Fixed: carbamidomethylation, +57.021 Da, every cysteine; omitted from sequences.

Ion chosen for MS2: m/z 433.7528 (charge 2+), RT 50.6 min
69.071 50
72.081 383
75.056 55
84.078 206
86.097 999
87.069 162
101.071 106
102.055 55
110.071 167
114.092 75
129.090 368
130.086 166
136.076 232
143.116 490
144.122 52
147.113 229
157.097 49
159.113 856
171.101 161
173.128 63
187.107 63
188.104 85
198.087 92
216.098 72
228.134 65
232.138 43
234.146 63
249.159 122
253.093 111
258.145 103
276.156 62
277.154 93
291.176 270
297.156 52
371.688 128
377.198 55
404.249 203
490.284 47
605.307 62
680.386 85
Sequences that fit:
1. SVYIIGSK (fairly confident)
Modifications: none
Error: +0.1 ppm
Share of listed intensity explained: 53%
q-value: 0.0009
Source protein: Cps2T (cps2T, Q9ZII4)
Residues: 4-11
Observed mass: 865.491 Da
Residues whose order the peaks leave open: S1-V2, Y3-I4, I5-G6
What each peak is: 86.10 immonium L/I | 159.11 a2 | 72.08 immonium V | 136.08 immonium Y | 147.11 y1 | 404.25 y4 | 130.09 y1-NH3 | 249.16 internal YI-CO | 258.15 internal IGS | 277.15 internal YI | 680.39 y6 | 234.15 y2 | 187.11 b2

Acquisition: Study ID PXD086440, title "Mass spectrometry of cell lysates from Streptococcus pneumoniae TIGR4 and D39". The study's record names Streptococcus pneumoniae TIGR4 and Streptococcus pneumoniae D39. Sample conditions: strain: D39; genotype: wild type; material: cell lysate; extract: size-exclusion fractions 4-5, >10 kDa, SDS-PAGE band. Protease: trypsin. The instrument used was Q Exactive HF.